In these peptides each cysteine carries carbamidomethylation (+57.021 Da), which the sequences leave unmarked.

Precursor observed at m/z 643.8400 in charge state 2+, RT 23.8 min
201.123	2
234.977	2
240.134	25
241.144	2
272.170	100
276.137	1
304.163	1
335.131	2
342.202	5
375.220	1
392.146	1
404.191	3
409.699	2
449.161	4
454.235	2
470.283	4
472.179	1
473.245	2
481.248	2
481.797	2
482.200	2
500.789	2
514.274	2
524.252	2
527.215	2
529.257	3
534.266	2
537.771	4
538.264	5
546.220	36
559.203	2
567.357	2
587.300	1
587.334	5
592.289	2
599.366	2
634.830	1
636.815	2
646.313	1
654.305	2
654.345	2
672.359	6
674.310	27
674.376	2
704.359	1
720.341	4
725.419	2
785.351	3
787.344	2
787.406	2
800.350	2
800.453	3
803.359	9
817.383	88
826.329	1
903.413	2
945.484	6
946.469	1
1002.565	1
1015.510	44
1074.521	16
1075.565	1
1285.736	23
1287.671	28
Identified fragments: y2 +PR (272.170); y4 +FD (534.266); y6 +GE (720.341); y7 +P (817.383); y8 +K (945.484); y8++ (473.245); y9 +E (1074.521); y9++ (537.771); y10++ +V (587.300); b3 +LVE (342.202); b5 +KP (567.357); b9 (1015.510); y7-NH3 (800.350); y9-NH3++ (529.257); precursor-H2O++ (634.830); internal EFD (392.146); internal PGEFD (546.220)
Putative peptide: LVEKPGEFDPR
Confidence in the match: confident, 99%
Other candidates: none
Modified residues: none
Calculated monoisotopic mass: 1285.6667 Da
Precursor error: -0.9 ppm
Explained intensity: 61%
Backbone bonds with an ion: 7 of 10
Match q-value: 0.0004
From protein: Fructose-1,6-bisphosphate aldolase (CCNA_03360, A0A0H3CBD8)
Location: 292-302
Observed mass: 1285.665 Da
Termini: one end was not made by the enzyme
Residues whose order the peaks leave open: G6-E7, F8-D9, P10-R11

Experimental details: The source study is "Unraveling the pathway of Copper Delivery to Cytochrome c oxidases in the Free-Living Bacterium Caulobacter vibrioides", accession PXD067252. Derived from Caulobacter vibrioides NA1000. Sample conditions: strain: NA1000; material: whole cells. Proteolysis was carried out with trypsin. Measurements were performed with timsTOF Pro as the instrument.